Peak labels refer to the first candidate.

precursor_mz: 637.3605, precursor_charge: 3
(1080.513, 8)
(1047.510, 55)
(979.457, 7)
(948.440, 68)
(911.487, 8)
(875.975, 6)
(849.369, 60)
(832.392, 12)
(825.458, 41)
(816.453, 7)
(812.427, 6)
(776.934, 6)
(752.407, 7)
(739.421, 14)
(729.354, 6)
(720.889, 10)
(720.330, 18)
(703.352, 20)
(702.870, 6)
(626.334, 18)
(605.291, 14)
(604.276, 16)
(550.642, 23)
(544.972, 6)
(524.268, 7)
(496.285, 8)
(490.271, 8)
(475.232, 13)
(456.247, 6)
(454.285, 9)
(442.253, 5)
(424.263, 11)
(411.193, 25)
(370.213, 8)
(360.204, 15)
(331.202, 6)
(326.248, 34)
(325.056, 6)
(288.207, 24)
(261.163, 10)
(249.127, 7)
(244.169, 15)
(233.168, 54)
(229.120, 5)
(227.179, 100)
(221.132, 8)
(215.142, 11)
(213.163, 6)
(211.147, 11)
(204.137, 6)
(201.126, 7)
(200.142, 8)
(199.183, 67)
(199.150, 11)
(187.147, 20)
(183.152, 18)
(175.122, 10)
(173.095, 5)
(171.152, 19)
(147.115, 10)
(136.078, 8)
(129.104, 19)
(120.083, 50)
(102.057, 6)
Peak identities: {"immonium E": 102.057, "immonium F": 120.083, "y1-H2O": 129.104, "y1": 147.115, "a2": 233.168, "b2": 261.163, "y7++": 370.213, "y4": 454.285, "y15+++": 550.642, "y6": 626.334, "y7": 739.421, "y14++": 776.934, "y15-H2O++": 816.453, "y15++": 825.458}
Possible peptides:
  FIPLTDKNELLGDHAVK, probable
Modifications: none
Formula: C87H140N22O26
Calculated mass: 1909.0309 Da
Precursor mass error: +15.0 ppm
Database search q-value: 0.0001
Protein: Peptide chain release factor 3 (prfC, A0A1D2K1X5)
Location: 201-217
Organism: Brochothrix thermosphacta
Order not fixed by the main ion series: F1-I2, L4-L10, G12-D13, H14-V16
Probable second peptide in the scan: LLVVEDDSDLR (2+, m/z 637.35): y1 175.122, b2 227.179, y2 288.207, b3 326.248, y4 490.271, y6 720.330, y7 849.369, y8 948.440, y9 1047.510

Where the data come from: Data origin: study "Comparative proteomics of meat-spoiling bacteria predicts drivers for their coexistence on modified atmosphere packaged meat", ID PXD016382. Conditions of this sample: material: bacterial cells; medium: meat simulation medium; time: exponential growth phase. The peptides result from digestion with trypsin. Instrument = Q Exactive HF-X; fragmentation = HCD.